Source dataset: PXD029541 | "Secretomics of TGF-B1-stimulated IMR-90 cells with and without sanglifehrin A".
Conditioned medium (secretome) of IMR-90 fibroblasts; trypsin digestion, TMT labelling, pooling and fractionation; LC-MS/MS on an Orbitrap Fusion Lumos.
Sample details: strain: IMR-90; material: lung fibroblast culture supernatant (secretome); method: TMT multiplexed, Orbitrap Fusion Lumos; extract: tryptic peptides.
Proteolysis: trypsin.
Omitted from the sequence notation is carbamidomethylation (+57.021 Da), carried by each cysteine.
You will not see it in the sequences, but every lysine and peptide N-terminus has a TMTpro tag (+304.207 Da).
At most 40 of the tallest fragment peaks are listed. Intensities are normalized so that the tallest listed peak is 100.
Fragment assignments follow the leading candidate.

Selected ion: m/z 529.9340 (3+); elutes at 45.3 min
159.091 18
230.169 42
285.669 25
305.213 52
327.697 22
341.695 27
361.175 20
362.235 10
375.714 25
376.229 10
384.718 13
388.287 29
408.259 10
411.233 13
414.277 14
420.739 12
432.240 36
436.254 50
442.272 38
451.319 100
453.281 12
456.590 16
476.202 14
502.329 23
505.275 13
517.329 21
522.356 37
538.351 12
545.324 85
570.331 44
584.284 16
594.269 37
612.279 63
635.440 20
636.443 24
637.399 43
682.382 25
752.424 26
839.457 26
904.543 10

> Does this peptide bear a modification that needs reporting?
The answer is yes: oxidation on M1.

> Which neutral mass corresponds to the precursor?
A neutral mass of 1586.780 Da follows from (m/z − 1.00728) × 3.

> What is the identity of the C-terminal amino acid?
Lysine, i.e. K.

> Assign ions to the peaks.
{"y1 +K": 451.319, "y2 +W": 637.399, "y3 +D": 752.424, "y4 +S": 839.457, "b2 +M(+15.99)C": 612.279, "b5 2+ +HSD": 476.202, "b2-H2O": 594.269, "a2": 584.284, "imm. W": 159.091, "cleaved tag": 305.213}

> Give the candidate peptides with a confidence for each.
M(+15.99)CHSDWK
Confidence in the match: near certain, 99%

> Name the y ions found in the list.
y1, y2, y3 and y4.

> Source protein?
Collagen alpha-1(I) chain (COL1A1, P02452), residues 1264 to 1270.

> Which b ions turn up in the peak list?
b2 and b5.